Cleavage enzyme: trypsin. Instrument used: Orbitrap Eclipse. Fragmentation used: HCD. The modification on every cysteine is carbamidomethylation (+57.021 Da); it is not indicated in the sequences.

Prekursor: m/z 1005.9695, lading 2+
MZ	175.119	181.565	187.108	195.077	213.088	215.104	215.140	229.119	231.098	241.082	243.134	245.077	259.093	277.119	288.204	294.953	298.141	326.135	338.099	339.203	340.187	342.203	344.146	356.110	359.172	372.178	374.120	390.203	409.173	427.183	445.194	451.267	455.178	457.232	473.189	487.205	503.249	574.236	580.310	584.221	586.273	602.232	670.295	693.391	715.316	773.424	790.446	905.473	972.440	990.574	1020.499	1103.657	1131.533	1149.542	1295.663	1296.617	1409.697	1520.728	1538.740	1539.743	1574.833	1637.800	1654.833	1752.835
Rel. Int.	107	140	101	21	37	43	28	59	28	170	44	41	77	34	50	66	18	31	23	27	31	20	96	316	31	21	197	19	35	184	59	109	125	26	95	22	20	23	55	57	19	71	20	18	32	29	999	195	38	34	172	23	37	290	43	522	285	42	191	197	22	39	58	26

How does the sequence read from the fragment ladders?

Charge 2+ and m/z 1005.9695 put the neutral mass of the precursor at 2009.924 Da.

We read the y series from the C-terminus, starting from water plus a proton (19.018):
y1 175.119: +156.101 = R
y2 288.204: +113.085 = L/I
y3 451.267: +163.063 = Y
y4 580.310: +129.043 = E
y5 693.391: +113.081 = L/I
y6 790.446: +97.055 = P
y7 905.473: +115.027 = D
y8 1020.499: +115.026 = D
y9 1149.542: +129.043 = E
y10 1296.617: +147.075 = F
y11 1409.697: +113.080 = L/I
y12 1538.740: +129.043 = E
y13 1637.800: +99.060 = V
y14 1752.835: +115.035 = D
Delta mass, final y ion to intact peptide (MH+): 258.10 = perhaps E + E

b ladder from the N-terminus, baseline proton = 1.007:
b2 259.093: +258.086 = perhaps E + E
b3 374.120: +115.027 = D
b4 473.189: +99.069 = V
b5 602.232: +129.043 = E
b6 715.316: +113.084 = L/I

Result: {258.086}DVELFEDDPLEYLR, incomplete where a mass is shown. Leu and Ile weigh the same, so both are written L.

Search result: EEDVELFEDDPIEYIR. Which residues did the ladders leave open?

258.086 = EE (calculated 258.085)
Peptide mass: 2009.911 Da (calculated).

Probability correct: 99%
Peak labels:
175.119: y1
187.108: int(DV-CO)
213.088: int(DP)
215.104: int(DV)
215.140: int(EL-CO)
229.119: int(VE)
231.098: a2
241.082: b2-H2O
243.134: int(EL)
245.077: int(ED)
259.093: b2
277.119: int(FE)
288.204: y2
326.135: int(EDV-H2O)
340.187: int(PIE)
342.203: int(VEL)
344.146: int(EDV)
356.110: b3-H2O
374.120: b3
390.203: int(ELF)
445.194: a4
451.267: y3
455.178: b4-H2O
457.232: int(DVEL)
473.189: b4
503.249: int(PIEY)
574.236: a5
580.310: y4
584.221: b5-H2O
602.232: b5
693.391: y5
715.316: b6
773.424: y6-NH3
790.446: y6
905.473: y7
1020.499: y8
1131.533: y9-H2O
1149.542: y9
1296.617: y10
1409.697: y11
1520.728: y12-H2O
1538.740: y12
1539.743: y12 isotope
1637.800: y13
1752.835: y14